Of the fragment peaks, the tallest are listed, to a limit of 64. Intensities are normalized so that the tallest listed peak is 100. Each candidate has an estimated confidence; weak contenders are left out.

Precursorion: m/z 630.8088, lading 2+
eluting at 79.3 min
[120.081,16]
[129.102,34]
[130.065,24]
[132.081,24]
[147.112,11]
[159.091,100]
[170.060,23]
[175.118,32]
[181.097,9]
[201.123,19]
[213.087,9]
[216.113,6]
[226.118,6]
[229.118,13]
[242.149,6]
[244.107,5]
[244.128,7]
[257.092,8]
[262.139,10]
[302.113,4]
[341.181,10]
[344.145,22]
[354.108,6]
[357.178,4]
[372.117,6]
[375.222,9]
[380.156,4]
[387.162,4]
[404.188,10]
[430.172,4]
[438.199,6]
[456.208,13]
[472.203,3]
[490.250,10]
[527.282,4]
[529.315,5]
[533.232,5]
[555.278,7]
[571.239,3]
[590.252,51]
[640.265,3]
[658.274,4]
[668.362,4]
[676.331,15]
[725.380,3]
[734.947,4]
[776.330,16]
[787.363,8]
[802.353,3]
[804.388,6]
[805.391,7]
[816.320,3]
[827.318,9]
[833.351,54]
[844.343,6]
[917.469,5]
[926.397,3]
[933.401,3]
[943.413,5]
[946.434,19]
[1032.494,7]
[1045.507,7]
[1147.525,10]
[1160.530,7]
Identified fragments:
  147.112 y1
  262.139 y2
  375.222 y3
  490.250 y4
  676.331 y5
  804.388 y6
  917.469 y7
  1032.494 y8
  1147.525 y9
  229.118 b2
  344.145 b3
  129.102 y1-18
  244.128 y2-18
  787.363 y6-17
  201.123 a2
  357.178 internal DLQ
  430.172 internal QWD
  472.203 internal DDLQ
  159.091 immonium W
Likeliest peptide: IDDLQWDIDK
Est. probability: 99%
Mods: none
Precursor error: -0.3 ppm
Explained intensity: 39%
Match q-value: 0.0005
Precursor neutral mass: 1259.603 Da
Order not shown by the fragments: none

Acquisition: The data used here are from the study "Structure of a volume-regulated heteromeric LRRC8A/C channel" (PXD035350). Species in the dataset: Homo sapiens and Mus musculus. Proteolytic enzyme: trypsin. The instrument was Orbitrap Exploris 480.